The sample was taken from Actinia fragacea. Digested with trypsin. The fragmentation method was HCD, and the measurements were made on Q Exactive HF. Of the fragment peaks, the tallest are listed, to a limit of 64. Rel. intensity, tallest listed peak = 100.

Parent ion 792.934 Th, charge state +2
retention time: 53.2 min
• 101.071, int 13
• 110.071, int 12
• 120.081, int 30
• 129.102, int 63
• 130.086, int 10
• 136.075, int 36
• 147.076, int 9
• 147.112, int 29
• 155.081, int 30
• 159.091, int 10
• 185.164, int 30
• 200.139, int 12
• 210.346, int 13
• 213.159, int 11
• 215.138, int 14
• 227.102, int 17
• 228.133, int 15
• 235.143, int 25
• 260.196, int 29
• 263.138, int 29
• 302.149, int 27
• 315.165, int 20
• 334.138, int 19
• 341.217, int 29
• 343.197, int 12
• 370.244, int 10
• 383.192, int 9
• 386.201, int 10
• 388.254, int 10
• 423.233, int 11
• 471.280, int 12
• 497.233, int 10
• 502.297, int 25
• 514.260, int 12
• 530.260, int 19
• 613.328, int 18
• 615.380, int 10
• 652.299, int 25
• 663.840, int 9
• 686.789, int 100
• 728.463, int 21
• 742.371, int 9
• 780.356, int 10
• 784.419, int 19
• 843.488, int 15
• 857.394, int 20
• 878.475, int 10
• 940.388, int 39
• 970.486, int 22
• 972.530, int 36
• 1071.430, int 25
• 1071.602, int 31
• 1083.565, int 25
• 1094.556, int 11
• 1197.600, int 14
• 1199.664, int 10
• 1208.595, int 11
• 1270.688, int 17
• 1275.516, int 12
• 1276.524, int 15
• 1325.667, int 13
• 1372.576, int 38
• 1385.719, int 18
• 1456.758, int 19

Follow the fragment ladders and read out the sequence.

The precursor at m/z 792.934, charge 2+, has a neutral mass of 1583.853 Da.

The y ions, taken from the C-terminus, build up from water plus a proton (19.018):
y1 147.112: +128.094 = K
y2 260.196: +113.084 = L/I
y3 388.254: +128.058 = Q
y4 502.297: +114.043 = N
y5 615.380: +113.083 = L/I
y6 728.463: +113.083 = L/I
y7 843.488: +115.025 = D
y8 972.530: +129.042 = E
y9 1071.602: +99.072 = V
y10 1199.664: +128.062 = Q
y11 1270.688: +71.024 = A
y12 1385.719: +115.031 = D
y13 1456.758: +71.039 = A
What is left from the last y ion to MH+: 128.10 = K

b ions, from the N-terminus, starting at a proton (1.007):
b2 200.139: +199.132 = a gap (could be A + K, in either order)
b3 315.165: +115.026 = D
b4 386.201: +71.036 = A
b5 514.260: +128.059 = Q
b6 613.328: +99.068 = V
b7 742.371: +129.043 = E
b8 857.394: +115.023 = D
b9 970.486: +113.092 = L/I
b10 1083.565: +113.079 = L/I
b11 1197.600: +114.035 = N
b12 1325.667: +128.067 = Q
Spacing between the final b ion and MH+ minus water: 241.18 = a gap (could be K + L/I, in either order)

The peptide assignment is KADAQVEDLLNQLK, for which the calculated mass is 1583.852 Da. Note that the steps do not separate L from I.

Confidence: very strong
Fragment matches:
m/z 101.07: imm(Q)
m/z 129.10: y(1)-18
m/z 130.09: y(1)-17
m/z 147.11: y(1)
m/z 200.14: b(2)
m/z 260.20: y(2)
m/z 315.17: b(3)
m/z 341.22: internal LLN
m/z 370.24: y(3)-18
m/z 386.20: b(4)
m/z 388.25: y(3)
m/z 497.23: b(5)-17
m/z 502.30: y(4)
m/z 514.26: b(5)
m/z 613.33: b(6)
m/z 615.38: y(5)
m/z 728.46: y(6)
m/z 742.37: b(7)
m/z 784.42: parent-17^2
m/z 843.49: y(7)
m/z 857.39: b(8)
m/z 970.49: b(9)
m/z 972.53: y(8)
m/z 1071.60: y(9)
m/z 1083.57: b(10)
m/z 1197.60: b(11)
m/z 1199.66: y(10)
m/z 1270.69: y(11)
m/z 1325.67: b(12)
m/z 1385.72: y(12)
m/z 1456.76: y(13)